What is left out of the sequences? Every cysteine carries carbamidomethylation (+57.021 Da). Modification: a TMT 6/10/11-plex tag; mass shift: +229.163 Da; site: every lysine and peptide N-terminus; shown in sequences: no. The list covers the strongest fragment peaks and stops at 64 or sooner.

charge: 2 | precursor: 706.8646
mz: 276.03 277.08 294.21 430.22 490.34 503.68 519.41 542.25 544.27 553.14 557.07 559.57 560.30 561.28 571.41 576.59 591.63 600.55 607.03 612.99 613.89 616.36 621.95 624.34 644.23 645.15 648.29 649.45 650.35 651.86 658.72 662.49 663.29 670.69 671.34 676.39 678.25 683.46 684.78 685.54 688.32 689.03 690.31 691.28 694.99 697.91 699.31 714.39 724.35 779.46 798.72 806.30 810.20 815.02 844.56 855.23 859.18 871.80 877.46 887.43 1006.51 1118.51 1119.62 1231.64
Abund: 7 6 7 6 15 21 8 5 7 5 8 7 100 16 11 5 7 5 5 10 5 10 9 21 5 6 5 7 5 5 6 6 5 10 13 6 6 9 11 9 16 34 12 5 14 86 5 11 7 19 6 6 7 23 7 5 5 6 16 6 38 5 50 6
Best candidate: SPQATYEIQF
Match confidence: 99%
Modifications: only the fixed ones | Elemental formula: C62[13C]4H98N13[15N]O20 | Calculated mass: 1411.7186 Da | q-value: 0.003 | Protein match: Alpha-mannosidase 2C1 (Man2c1, P21139)
Peak identities: y2 at 294.21, b3 at 542.25, parent-H2O 2+ at 697.91, y5 at 699.31, b5 at 714.39, b6 at 877.46, b7 at 1006.51, b8 at 1119.62

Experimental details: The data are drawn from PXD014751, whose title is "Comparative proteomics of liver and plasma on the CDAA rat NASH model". Species sampled: Rattus norvegicus. Experimental condition: strain: Han Wistar (RjHan:WI); time: 12 weeks on diet; diet: CDAA and CSAA animals mixed in one TMT plex. Proteins were cut into peptides with trypsin. The peptide ions were fragmented by CID; the mass spectrometer was Orbitrap Fusion Lumos. Expect fragment mass errors of up to 0.5 m/z.